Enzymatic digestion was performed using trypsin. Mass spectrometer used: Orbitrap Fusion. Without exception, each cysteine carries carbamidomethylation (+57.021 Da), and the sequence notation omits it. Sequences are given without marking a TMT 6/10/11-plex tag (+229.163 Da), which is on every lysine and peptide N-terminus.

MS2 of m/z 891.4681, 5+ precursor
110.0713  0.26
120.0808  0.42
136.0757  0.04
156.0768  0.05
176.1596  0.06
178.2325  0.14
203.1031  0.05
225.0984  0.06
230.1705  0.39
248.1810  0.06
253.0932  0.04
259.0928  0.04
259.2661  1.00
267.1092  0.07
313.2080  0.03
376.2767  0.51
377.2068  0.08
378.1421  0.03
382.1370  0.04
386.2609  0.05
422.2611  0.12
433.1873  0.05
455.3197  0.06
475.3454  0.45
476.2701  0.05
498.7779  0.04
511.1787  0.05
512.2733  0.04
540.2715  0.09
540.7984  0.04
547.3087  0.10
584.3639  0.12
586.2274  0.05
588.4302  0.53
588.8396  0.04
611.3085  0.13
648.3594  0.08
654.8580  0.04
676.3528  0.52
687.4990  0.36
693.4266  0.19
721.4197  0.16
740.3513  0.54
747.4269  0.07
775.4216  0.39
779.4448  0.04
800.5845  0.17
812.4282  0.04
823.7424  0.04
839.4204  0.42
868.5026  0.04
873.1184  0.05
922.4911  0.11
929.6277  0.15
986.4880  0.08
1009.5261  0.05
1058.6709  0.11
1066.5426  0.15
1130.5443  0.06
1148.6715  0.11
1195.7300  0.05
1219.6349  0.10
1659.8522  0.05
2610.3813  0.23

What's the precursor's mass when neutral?
Mass (neutral) 4452.304 Da, computed as (m/z − 1.00728) × 5.

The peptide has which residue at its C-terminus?
It is lysine (K).

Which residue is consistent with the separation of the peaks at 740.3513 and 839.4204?
The interval measures 99.0691 and matches valine (V), residue mass 99.0684.

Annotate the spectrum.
{"376.2767": "y1 +K", "475.3454": "y2 +V", "588.4302": "y3 +L", "687.4990": "y4 +V", "800.5845": "y5 +L", "929.6277": "y6 +E", "1058.6709": "y7 +E", "1195.7300": "y8 +H", "377.2068": "b1 +M[Oxidation]", "540.2715": "b2 +Y", "611.3085": "b3 +A", "740.3513": "b4 +E", "839.4204": "b5 +V", "986.4880": "b6 +F", "1130.5443": "b8 +SG", "823.7424": "b17^3+", "476.2701": "b2-CH4SO", "547.3087": "b3-CH4SO", "676.3528": "b4-CH4SO", "775.4216": "b5-CH4SO", "922.4911": "b6-CH4SO", "1009.5261": "b7-CH4SO", "1066.5426": "b8-CH4SO", "512.2733": "a2", "259.0928": "int. EE", "267.1092": "int. EH", "455.3197": "int. PK", "584.3639": "int. PKE", "721.4197": "int. PKEH", "110.0713": "imm. H", "120.0808": "imm. F", "136.0757": "imm. Y", "230.1705": "cleaved tag"}

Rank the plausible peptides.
{"M[Oxidation]YAEVFSGLNEDPKEHFQTIFGENHEELVLVK": 0.99}

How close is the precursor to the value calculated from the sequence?
The m/z should be 891.4657 in theory, so the error is +2.7 ppm.